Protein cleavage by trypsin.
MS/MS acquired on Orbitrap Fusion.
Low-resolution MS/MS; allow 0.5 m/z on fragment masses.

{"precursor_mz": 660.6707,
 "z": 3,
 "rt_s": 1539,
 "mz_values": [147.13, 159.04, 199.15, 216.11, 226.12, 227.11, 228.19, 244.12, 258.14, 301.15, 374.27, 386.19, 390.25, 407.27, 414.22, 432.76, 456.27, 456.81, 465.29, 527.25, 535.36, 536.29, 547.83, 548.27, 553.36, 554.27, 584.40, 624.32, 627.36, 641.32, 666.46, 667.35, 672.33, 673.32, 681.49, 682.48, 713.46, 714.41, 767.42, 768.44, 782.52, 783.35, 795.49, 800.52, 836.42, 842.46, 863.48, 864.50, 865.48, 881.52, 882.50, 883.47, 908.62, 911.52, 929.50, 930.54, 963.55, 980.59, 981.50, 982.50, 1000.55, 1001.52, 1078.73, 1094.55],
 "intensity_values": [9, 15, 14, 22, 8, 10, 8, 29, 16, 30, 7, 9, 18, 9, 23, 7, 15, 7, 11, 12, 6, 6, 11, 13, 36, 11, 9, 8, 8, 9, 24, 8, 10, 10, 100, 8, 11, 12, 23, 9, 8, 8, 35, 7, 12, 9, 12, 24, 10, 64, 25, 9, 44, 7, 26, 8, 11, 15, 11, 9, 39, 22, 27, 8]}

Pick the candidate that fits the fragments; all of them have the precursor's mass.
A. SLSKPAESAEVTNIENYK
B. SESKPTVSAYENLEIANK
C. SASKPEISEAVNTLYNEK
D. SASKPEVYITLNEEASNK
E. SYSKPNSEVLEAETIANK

Option C: SASKPEISEAVNTLYNEK.

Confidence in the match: confident, 99%
Peak annotations:
| m/z | ion |
|---|---|
| 147.13 | y1 |
| 390.25 | y3 |
| 553.36 | y4 |
| 666.46 | y5 |
| 767.42 | y6 |
| 881.52 | y7 |
| 980.59 | y8 |
| 159.04 | b2 |
| 374.27 | b4 |
| 713.46 | b7 |
| 800.52 | b8 |
| 929.50 | b9 |
| 465.29 | b9^2 |
| 1000.55 | b10 |
| 714.41 | b14^2 |
| 535.36 | y4-H2O |
| 863.48 | y7-H2O |
| 864.50 | y7-NH3 |
| 963.55 | y8-NH3 |
| 782.52 | b8-H2O |
| 783.35 | b8-NH3 |
| 456.27 | b9-H2O^2 |
| 908.62 | b17-H2O^2 |
| 554.27 | y4 isotope |
| 667.35 | y5 isotope |
| 768.44 | y6 isotope |
| 865.48 | y7-NH3 isotope |
| 882.50 | y7 isotope |
| 930.54 | b9 isotope |
| 981.50 | y8 isotope |
| 1001.52 | b10 isotope |